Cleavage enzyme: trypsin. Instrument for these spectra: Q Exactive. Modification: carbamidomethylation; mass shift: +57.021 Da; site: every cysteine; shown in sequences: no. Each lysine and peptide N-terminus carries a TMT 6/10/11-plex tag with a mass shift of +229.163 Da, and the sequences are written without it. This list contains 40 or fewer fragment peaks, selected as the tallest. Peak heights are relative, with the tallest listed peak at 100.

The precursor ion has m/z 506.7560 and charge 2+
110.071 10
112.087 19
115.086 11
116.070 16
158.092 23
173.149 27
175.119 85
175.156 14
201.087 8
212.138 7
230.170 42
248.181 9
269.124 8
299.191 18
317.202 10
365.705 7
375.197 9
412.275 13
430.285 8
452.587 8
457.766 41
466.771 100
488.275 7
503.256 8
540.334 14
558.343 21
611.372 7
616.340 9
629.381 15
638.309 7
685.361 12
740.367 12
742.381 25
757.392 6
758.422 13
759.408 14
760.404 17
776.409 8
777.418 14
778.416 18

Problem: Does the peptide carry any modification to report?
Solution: Yes, specifically phosphorylation on S1.

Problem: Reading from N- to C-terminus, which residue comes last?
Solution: Arginine (R).

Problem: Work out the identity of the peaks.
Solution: y1 +R at 175.119, y3 +AE at 375.197, y6 +AAV at 616.340, b4 at 638.309, y1-NH3 at 158.092, b4-H3PO4 at 540.334, b5-H3PO4 at 611.372, prec-H3PO4++ at 457.766, Imm-R-NH3 at 112.087, cleaved tag at 230.170

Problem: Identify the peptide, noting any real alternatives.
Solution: S[+79.9663]AAVAER, 99%

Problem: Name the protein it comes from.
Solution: Testis-specific Y-encoded-like protein 1 (TSPYL1, Q9H0U9), residues 164 to 170 (not unique: other genes encoding it, 1).

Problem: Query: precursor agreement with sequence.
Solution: Error in ppm: +2.1 (calculated m/z 506.7549).

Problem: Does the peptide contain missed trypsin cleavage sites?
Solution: No.

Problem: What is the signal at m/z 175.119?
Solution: m/z 175.119 is labelled y1, which refers to the last residue (R), charge 1+.